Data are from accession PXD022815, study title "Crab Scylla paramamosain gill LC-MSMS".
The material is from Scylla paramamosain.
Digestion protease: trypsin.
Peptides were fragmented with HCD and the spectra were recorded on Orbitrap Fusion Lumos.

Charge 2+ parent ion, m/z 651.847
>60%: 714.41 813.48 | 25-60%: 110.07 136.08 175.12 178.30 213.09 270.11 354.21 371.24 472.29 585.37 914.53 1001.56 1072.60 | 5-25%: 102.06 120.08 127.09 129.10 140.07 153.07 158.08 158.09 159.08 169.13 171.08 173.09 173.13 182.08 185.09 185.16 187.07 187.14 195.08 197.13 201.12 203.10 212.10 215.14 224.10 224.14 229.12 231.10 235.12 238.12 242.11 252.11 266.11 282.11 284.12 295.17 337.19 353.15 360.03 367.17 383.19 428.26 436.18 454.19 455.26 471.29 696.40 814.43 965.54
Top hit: ETASTVELTPVR
Confidence: very high, 99%
Share of listed intensity explained: 57%
Bonds covered: 9 of 11
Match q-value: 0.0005
Protein match: Homogentisate 1,2-dioxygenase (O3P69_009501, A0AAW0SU86)
Neutral mass: 1301.679 Da
Termini: one end was not made by the enzyme
Order taken from the database: E1-T2, P10-V11
Peak assignments: 102.06 (a1), 158.09 (y1-NH3), 159.08 (AS internal), 169.13 (PV-CO internal), 173.09 (TA internal), 173.13 (TV-CO internal), 175.12 (y1), 187.14 (LT-CO internal), 197.13 (PV internal), 201.12 (TV internal), 203.10 (a2), 213.09 (b2-H2O), 215.14 (LT internal), 229.12 (VE internal), 231.10 (b2), 284.12 (b3-H2O), 354.21 (y3-NH3), 371.24 (y3), 455.26 (y4-NH3), 472.29 (y4), 585.37 (y5), 696.40 (y6-H2O), 714.41 (y6), 813.48 (y7), 914.53 (y8), 1001.56 (y9), 1072.60 (y10)